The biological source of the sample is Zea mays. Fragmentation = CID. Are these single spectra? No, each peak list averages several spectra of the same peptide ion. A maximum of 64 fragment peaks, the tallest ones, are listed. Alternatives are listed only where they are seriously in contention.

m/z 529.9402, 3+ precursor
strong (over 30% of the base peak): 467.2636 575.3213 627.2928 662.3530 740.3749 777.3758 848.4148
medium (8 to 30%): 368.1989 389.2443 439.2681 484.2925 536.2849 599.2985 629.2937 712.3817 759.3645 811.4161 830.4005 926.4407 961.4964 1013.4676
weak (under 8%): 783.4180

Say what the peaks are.
y3 = 389.2443; y4 = 575.3213; y5 = 662.3530; y6 = 777.3758; y7 = 848.4148; y8 = 961.4964; b3 = 368.1989; b4 = 467.2636; b5 = 627.2928; b6 = 740.3749; b7 = 811.4161; b8 = 926.4407; b9 = 1013.4676; y6-H2O = 759.3645; y7-H2O = 830.4005; a4 = 439.2681; a5 = 599.2985; a6 = 712.3817; a7 = 783.4180

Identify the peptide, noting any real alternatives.
RPNVC[Carbamidomethyl]IADSWTIR
Conf.: 0.99
Other candidates: -

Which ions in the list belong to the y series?
y3, y4, y5, y6, y7 and y8.

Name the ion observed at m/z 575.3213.
m/z 575.3213 is due to y4, that is, the last 4 residues (WTIR), charge 1+.

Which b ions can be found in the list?
b3, b4, b5, b6, b7, b8 and b9.